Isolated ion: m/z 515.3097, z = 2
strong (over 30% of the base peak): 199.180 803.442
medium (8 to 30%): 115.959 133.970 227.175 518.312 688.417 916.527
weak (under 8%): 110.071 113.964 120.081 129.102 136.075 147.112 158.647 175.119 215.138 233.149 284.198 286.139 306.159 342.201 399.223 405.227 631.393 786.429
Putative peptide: IIDGLLVMR 99%
PTMs: none
Precursor error: -0.4 ppm
Intensity explained: 85%
Cleavages seen: 8 of 8
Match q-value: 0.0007
From protein: Peptidyl-prolyl cis-trans isomerase H (PPIH, O43447)
Assigned peaks: 175.119 = y1, 199.180 = a2, 227.175 = b2, 284.198 = internal GLL, 286.139 = internal IDG, 306.159 = y2, 342.201 = b3, 399.223 = b4, 405.227 = y3, 518.312 = y4, 631.393 = y5, 688.417 = y6, 803.442 = y7, 916.527 = y8

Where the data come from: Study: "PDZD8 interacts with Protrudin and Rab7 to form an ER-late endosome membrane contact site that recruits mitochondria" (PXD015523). Species sampled: Homo sapiens. Digestion protease: trypsin. Instrument for these spectra: Q Exactive Plus. Multiply charged fragments may be listed at their singly charged m/z, since the data were charge-deconvoluted.